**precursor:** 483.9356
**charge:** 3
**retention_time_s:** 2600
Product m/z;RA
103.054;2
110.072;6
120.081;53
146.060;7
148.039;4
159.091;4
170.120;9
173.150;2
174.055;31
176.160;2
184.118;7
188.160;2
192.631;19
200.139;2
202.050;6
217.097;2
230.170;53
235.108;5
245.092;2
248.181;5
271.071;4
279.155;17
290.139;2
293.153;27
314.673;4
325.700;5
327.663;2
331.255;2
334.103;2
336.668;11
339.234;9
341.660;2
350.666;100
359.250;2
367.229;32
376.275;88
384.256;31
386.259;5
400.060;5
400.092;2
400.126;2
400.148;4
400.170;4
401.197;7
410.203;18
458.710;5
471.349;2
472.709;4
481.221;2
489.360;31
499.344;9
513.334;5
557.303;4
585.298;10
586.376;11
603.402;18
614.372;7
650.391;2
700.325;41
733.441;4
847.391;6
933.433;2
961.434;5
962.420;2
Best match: [TMT6plex]-HW[Dioxidation]DFNIK[TMT6plex] 0.90
Modified residues: a TMT 6/10/11-plex tag on the N-terminus, dioxidation on W2 and a TMT 6/10/11-plex tag on K7
Calculated mass: 1448.7818 Da
Mass error: +2.2 ppm
Backbone bonds with an ion: 6 of 6
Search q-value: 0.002
Measured neutral mass: 1448.785 Da
What each peak is:
- y1+, 376.275
- y2+, 489.360
- y3+, 603.402
- b1+, 367.229
- b1++, 184.118
- b2+, 585.298
- b2++, 293.153
- b3+, 700.325
- b3++, 350.666
- b4+, 847.391
- b5+, 961.434
- b5++, 481.221
- y1-NH3+, 359.250
- y2-H2O+, 471.349
- y3-NH3+, 586.376
- y4-NH3+, 733.441
- b3-H2O++, 341.660
- b5-NH3++, 472.709
- a1+, 339.234
- a2+, 557.303
- int W[Dioxidation]D, 334.103
- H immonium, 110.072
- F immonium, 120.081
- W immonium, 159.091
- tag ion, 230.170

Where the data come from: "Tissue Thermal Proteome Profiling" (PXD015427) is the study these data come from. The sample analysed here came from Rattus norvegicus. The sample was digested using trypsin. For these measurements the instrument was Q Exactive and fragmentation was done by HCD.